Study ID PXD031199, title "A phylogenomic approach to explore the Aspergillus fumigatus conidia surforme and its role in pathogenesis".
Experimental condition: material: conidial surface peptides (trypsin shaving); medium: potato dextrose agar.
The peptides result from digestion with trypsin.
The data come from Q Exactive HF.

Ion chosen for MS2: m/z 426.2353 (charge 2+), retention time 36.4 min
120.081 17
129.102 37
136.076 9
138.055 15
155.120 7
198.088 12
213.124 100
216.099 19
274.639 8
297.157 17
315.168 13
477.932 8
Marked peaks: 198.088: b2-H2O+; 213.124: y2+; 216.099: b2+; 297.157: b3-H2O+; 315.168: b3+
Proposed sequence: NTVVGPAPP (0.65); something else (0.35)